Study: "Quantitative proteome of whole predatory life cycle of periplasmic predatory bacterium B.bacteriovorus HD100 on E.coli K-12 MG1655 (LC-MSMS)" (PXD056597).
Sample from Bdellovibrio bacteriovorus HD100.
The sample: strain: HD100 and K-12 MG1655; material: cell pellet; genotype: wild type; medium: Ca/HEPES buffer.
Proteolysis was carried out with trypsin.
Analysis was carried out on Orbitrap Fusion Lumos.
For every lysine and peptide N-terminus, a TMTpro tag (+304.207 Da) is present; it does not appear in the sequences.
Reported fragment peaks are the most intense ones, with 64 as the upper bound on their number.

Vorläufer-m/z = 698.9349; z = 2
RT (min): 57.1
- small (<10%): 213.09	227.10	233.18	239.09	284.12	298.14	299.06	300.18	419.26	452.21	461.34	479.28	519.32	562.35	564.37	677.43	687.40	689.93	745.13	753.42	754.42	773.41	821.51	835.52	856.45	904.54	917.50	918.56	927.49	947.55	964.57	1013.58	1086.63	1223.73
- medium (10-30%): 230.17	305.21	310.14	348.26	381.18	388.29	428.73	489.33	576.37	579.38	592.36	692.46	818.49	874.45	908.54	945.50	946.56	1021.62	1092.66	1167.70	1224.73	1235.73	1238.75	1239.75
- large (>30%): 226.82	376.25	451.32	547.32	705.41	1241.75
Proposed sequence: ALSEIQK - 0.40 or AISELQK - 0.40 or ALSELQK - 0.20
Leucine and isoleucine cannot be told apart here.
Measured neutral mass: 1395.855 Da
Peak assignments for the leading candidate: y1 (451.32), y2 (579.38), y3 (692.46), y4 (821.51), y5 (908.54), y6 (1021.62), b1 (376.25), b2 (489.33), b3 (576.37), b4 (705.41), b5 (818.49), b6 (946.56), y2-NH3 (562.35), b4-H2O (687.40), a1 (348.26), a2 (461.34), a6 (918.56), precursor-H2O++ (689.93), cleaved tag (305.21)